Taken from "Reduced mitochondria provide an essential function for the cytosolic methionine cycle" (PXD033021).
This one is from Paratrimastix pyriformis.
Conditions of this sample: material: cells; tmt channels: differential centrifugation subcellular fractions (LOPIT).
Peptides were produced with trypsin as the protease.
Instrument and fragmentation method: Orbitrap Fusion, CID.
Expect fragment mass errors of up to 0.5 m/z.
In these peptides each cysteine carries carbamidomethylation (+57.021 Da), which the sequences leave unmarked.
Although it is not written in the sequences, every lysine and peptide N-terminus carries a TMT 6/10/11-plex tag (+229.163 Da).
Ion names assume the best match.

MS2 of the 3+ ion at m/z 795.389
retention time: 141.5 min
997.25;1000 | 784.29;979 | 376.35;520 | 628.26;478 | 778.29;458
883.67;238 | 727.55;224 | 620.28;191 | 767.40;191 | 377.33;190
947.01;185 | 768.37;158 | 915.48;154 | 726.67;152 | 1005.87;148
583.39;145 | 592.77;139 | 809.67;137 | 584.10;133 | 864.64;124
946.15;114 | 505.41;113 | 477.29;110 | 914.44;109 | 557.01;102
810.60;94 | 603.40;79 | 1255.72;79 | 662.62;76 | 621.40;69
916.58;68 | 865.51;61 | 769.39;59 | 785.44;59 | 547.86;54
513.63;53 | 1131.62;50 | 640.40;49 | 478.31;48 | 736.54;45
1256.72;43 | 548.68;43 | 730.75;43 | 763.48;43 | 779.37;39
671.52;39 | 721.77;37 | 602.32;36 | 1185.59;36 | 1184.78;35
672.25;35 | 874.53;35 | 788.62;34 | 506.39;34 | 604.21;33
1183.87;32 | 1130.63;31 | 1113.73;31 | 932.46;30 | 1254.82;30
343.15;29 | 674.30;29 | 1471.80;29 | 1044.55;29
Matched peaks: 376.35 y1 +K, 505.41 y2 +E, 620.28 y3 +D, 767.40 y4 +F, 914.44 y5 +F, 1130.63 y7 +SE, 343.15 b1 +I, 603.40 b3 +FI, 763.48 b4 +C, 628.26 b9(2+), 809.67 b12(2+) +SEF, 602.32 y3-H2O, 583.39 b8-H2O(2+), 557.01 b7(2+) or y7-H2O(2+), 377.33 y1 isotope, 506.39 y2 isotope, 604.21 b3 isotope, 621.40 y3 isotope
Call: IFICM[Oxidation]DSAASEFFDEK
How sure: very strong
Formula: C101[13C]8H164N20[15N]2O33S2; Share of listed intensity explained: 31%; Bond coverage: 9 of 15; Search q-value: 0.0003; Observed mass: 2383.145 Da